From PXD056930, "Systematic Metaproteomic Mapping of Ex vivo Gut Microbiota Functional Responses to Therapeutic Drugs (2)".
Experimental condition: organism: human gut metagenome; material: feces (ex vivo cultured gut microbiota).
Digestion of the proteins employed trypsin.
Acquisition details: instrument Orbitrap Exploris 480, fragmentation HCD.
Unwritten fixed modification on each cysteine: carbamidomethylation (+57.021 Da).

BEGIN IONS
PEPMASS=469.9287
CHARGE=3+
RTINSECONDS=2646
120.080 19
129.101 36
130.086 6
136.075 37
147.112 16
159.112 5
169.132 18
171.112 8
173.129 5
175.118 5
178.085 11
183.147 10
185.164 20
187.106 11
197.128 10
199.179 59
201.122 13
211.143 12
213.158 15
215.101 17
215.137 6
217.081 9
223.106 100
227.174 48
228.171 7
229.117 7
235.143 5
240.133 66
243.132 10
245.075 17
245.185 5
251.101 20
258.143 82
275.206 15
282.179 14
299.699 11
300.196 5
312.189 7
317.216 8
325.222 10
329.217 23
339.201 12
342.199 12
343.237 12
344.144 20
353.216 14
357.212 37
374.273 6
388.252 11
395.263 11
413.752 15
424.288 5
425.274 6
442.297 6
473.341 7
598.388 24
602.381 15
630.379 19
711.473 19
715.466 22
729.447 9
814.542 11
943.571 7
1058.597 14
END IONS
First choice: SYVDEVLEVVKK (0.99)
Precursor error: -1.0 ppm | Matched intensity: 31% | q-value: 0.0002 | Measured neutral mass: 1406.764 Da | Order taken from the database: S1-Y2
Ion assignments:
m/z 223.106: a2
m/z 136.075: imm. Y
m/z 129.101: y1-18
m/z 715.466: y6
m/z 344.144: internal VDE
m/z 251.101: b2
m/z 147.112: y1
m/z 602.381: y5
m/z 275.206: y2
m/z 1058.597: y9
m/z 342.199: internal EVL
m/z 814.542: y7
m/z 473.341: y4
m/z 943.571: y8
m/z 130.086: y1-17
m/z 374.273: y3